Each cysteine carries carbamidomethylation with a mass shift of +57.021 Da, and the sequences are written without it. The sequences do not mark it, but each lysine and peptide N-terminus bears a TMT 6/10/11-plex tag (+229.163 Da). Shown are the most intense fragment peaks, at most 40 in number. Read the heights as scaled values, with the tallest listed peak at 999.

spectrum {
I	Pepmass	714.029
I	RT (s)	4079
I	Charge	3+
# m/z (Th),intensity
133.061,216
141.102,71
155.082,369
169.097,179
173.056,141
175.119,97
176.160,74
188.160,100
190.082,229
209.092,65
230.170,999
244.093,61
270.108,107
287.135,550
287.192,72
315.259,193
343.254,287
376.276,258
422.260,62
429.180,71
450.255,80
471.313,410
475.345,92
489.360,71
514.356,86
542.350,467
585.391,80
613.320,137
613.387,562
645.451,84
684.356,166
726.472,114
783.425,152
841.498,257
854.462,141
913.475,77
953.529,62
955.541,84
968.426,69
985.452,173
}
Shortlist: {"LQAALDNEAGGRPAMEPGN": 0.99}
Modifications: only the fixed ones
Chemical formula: C86[13C]4H147N26[15N]O31S
Calculated monoisotopic mass: 2139.0582 Da
Explained intensity: 76%
Peptide ends: one end was not made by the enzyme
Residues whose order the peaks leave open: E8-A9, G10-E16
Fragment ions: y1 = 133.061 | PA-CO internal = 141.102 | PG internal = 155.082 | PA internal = 169.097 | y2-NH3 = 173.056 | y2 = 190.082 | cleaved tag = 230.170 | NE internal = 244.093 | y3-NH3 = 270.108 | y3 = 287.135 | a1 = 315.259 | b1 = 343.254 | PAME internal = 429.180 | b2 = 471.313 | a3 = 514.356 | b3 = 542.350 | a4 = 585.391 | b4 = 613.387 | b5 = 726.472 | b6 = 841.498 | b7 = 955.541 | y10-NH3 = 968.426 | y10 = 985.452

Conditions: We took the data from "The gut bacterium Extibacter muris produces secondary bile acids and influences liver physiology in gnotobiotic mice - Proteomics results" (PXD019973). Sample organism: Mus musculus. Sample conditions: material: liver. The peptides result from digestion with trypsin. The data come from Q Exactive HF.